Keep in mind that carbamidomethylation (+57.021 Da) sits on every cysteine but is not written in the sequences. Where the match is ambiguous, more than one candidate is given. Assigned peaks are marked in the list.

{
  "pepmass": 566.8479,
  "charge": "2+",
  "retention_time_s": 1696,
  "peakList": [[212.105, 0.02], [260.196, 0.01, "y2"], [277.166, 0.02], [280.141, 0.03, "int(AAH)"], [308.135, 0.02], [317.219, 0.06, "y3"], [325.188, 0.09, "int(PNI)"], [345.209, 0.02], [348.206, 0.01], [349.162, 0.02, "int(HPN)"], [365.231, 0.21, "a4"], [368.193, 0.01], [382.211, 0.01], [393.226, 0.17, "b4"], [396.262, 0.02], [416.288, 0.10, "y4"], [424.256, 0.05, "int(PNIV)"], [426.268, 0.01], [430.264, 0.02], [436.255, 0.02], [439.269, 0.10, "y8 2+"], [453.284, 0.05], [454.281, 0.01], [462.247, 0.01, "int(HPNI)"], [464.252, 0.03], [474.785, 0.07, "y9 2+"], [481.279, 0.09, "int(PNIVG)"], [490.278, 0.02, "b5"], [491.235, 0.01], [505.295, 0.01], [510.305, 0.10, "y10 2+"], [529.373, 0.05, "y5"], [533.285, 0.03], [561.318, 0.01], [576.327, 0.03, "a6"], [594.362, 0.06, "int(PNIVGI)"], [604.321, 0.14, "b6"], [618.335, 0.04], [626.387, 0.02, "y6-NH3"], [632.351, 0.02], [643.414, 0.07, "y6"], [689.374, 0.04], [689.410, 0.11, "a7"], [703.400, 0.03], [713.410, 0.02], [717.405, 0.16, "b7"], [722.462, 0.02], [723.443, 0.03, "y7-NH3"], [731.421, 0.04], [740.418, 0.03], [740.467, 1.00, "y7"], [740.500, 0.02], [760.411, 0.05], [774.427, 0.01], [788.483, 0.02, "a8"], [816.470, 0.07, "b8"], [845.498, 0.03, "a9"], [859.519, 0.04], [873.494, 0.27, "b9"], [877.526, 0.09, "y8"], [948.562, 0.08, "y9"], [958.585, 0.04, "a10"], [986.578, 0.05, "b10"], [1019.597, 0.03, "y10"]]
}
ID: LAAHPNIVGIK
Posterior probability: 99%
Also possible: none found
Mods: none | Calculated mass: 1131.6764 Da | Error: +4.3 ppm | Neutral mass: 1131.681 Da | Residues the ladder does not order: none

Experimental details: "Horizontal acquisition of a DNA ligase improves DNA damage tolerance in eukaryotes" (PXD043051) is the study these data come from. Material from Adineta vaga was analysed. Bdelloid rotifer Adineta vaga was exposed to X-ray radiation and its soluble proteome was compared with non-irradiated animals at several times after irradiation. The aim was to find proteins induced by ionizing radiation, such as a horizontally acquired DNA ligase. Sample conditions: material: whole animal soluble protein extract. The digesting enzyme was trypsin. Instrument | timsTOF Pro.